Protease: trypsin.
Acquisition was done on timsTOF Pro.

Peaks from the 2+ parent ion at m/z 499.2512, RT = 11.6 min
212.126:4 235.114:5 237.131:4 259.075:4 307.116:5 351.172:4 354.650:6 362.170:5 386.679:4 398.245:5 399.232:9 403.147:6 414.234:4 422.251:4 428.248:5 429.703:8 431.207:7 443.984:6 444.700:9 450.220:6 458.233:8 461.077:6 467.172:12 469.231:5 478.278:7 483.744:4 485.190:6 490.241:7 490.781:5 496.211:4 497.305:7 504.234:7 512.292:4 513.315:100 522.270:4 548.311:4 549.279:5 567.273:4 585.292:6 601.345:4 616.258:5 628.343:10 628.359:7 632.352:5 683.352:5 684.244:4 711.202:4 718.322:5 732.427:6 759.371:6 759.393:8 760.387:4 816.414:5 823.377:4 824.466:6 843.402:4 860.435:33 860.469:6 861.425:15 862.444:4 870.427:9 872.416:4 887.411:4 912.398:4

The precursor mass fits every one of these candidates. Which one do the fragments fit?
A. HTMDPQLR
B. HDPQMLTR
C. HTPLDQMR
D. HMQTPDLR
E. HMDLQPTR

A
Matched fragment ions of the b and y series: 6 for A, 2 for B, 3 for C, 2 for D and 2 for E.

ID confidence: 99%
Fragment matches: 399.232 = y3-NH3; 467.172 = b4-H2O; 485.190 = b4; 490.241 = p-H2O++; 513.315 = y4; 628.343 = y5; 759.371 = y6; 823.377 = b7; 843.402 = y7-NH3; 860.435 = y7